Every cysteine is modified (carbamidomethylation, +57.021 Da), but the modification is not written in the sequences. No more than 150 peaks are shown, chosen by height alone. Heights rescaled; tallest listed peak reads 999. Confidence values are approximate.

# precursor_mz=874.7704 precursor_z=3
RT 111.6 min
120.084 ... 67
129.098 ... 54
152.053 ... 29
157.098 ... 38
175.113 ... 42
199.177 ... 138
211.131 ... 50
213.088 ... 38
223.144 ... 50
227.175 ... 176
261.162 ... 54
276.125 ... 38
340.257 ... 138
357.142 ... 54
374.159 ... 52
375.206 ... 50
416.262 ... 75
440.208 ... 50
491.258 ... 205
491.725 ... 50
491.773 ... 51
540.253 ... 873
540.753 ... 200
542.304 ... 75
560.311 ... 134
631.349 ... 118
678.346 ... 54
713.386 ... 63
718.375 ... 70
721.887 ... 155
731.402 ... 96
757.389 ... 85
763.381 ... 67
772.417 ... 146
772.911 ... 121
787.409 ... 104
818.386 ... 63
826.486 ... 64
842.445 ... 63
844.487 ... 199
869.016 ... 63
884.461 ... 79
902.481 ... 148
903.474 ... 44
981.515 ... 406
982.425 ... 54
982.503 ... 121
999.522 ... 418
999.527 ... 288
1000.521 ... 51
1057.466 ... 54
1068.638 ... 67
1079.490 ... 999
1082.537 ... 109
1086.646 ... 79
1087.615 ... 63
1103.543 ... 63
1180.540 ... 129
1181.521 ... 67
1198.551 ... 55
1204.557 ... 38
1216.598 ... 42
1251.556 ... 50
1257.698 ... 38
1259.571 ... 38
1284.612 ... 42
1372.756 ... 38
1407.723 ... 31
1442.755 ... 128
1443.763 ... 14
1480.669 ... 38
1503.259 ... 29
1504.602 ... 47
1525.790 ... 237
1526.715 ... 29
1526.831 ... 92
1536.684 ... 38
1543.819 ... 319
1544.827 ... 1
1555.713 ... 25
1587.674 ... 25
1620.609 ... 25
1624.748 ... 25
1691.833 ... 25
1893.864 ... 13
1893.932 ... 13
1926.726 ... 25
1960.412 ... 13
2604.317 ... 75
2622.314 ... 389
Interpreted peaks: 416.262 is y4; 560.311 is y6; 631.349 is y7; 718.375 is y8; 982.425 is y10; 491.725 is y10++; 1079.490 is y11; 540.253 is y11++; 1180.540 is y12; 1251.556 is y13; 1536.684 is y16; 1198.551 is y25++; 227.175 is b2; 340.257 is b3; 844.487 is b9; 1257.698 is b13; 1442.755 is b15; 1543.819 is b16; 542.304 is y6-H2O; 787.409 is y9-H3PO4; 884.461 is y10-H3PO4; 981.515 is y11-H3PO4; 491.258 is y11-H3PO4++; 1082.537 is y12-H3PO4; 826.486 is b9-H2O; 1525.790 is b16-H2O; 1893.932 is b20-H3PO4; 199.177 is a2; 540.753 is y11++ M+1; 1443.763 is b15 M+1; 1544.827 is b16 M+1
Likeliest peptide: LILFGGATALEGNNATPPS[+79.9663]SAGSAGIR
Est. probability: 90%
Runners-up: LILFGGATALEGNNATPPSS[+79.9663]AGSAGIR (prob. 5%)
The peaks do not settle the modification site.
Modified residues: phosphorylation on S19; Explained intensity: 55%; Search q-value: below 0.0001; Neutral mass: 2621.289 Da; Order taken from the database: F4-A9, L10-E11, G12-N13, P18-S19, G22-S23, A24-R27

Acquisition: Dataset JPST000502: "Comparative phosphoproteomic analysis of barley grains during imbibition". Sample conditions: organism: Hordeum vulgare; strain: Golden Promise; material: embryo; extract: phosphopeptide enrichment (HAMMOC, titania). Proteins were cut into peptides with trypsin. Acquired on TripleTOF 5600.